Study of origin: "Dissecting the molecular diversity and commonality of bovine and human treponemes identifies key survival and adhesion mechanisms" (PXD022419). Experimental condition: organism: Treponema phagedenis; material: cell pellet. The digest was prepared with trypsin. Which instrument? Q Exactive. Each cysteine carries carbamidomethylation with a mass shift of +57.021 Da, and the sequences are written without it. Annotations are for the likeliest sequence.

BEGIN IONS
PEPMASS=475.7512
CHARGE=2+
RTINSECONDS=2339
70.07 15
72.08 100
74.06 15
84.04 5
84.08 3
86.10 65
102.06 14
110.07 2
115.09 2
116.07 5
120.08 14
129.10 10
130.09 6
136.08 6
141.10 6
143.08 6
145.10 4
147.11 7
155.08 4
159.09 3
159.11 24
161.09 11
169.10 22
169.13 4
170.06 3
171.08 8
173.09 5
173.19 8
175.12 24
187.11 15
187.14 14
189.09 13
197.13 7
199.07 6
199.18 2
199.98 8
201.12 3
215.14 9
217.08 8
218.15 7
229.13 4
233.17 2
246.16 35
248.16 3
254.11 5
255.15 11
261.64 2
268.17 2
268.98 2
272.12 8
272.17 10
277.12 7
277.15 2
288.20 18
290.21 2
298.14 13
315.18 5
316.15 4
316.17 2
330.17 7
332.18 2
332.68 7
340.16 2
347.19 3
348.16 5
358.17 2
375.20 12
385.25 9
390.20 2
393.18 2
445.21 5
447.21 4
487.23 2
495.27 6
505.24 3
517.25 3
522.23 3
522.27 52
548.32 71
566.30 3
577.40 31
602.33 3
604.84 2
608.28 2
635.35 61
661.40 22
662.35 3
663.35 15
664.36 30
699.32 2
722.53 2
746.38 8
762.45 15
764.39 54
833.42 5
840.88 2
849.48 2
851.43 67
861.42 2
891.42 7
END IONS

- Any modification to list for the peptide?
  Modifications to report: none.

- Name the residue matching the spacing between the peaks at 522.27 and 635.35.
  The interval measures 113.08 and matches leucine or isoleucine (L/I), residue mass 113.08.

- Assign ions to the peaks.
  y1 +R: 175.12
y2 +A: 246.16
y3 +E: 375.20
y4 +F: 522.27
y4++: 261.64
y5 +L: 635.35
y6 +E: 764.39
y7 +S: 851.43
b2 +VS: 187.11
b3 +E: 316.15
y2-NH3: 229.13
y3-NH3: 358.17
y4-NH3: 505.24
y6-H2O: 746.38
y7-H2O: 833.42
b2-H2O: 169.10
b3-H2O: 298.14
a2: 159.11
int. SE-H2O: 199.07
int. SE: 217.08
int. FE: 277.12
int. SEL: 330.17
int. FEA: 348.16
int. ELF: 390.20
imm(V): 72.08
imm(E-H2O): 84.04
imm(L/I): 86.10
imm(E): 102.06
imm(F): 120.08

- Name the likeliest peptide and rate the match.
  VSELFEAR
Probability correct: 99%
Likely interfering peptide: TSTIYLPR (2+, m/z 475.77): b2 189.09, y2 272.17, y3 385.25, y4 548.32, y5 661.40, y6 762.45, y7 849.48